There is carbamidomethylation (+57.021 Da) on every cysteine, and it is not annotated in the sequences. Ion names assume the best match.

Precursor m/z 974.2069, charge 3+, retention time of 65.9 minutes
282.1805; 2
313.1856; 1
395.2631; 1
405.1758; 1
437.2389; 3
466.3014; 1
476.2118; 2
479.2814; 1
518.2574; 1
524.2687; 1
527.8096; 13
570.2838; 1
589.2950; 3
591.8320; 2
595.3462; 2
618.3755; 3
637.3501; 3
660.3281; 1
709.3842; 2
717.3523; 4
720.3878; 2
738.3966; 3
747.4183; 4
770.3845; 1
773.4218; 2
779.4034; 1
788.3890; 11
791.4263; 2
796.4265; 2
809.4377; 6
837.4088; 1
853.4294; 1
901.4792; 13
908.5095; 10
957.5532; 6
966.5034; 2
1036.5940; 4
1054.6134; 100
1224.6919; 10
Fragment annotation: 618.3755 (y6); 747.4183 (y7); 957.5532 (y9); 479.2814 (y9²⁺); 1054.6134 (y10); 527.8096 (y10²⁺); 1224.6919 (y12); 405.1758 (b4); 476.2118 (b5); 589.2950 (b6); 717.3523 (b7); 788.3890 (b8); 901.4792 (b9); 1036.5940 (y10-H2O); 770.3845 (b8-H2O); 282.1805 (internal-AIP); 313.1856 (internal-ALQ); 395.2631 (internal-AIPI); 437.2389 (internal-PPIE); 466.3014 (internal-PIALA); 524.2687 (internal-PPIES); 595.3462 (internal-PIALAE); 637.3501 (internal-PPIESL)
Assignment: AFADALQAIPIALAENSGLPPIESLTAVK - 90%
PTMs: none
Error: +1.1 ppm
Explained intensity: 83%
Backbone bonds with an ion: 11 of 28
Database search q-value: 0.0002
Protein match: Uncharacterized protein (PPAR00522_LOCUS1817, A0A7S0UKN2)
Position in protein: 35-63
Observed mass: 2919.599 Da
Order taken from the database: A1-D4, P10-S17, G18-L19, P21-I22, S24-K29

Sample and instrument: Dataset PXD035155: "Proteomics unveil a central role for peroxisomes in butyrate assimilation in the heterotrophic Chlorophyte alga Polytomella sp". The specimen is from Polytomella sp. SAG 198.80. Protein digestion was performed with trypsin. Acquisition was done on Q Exactive HF.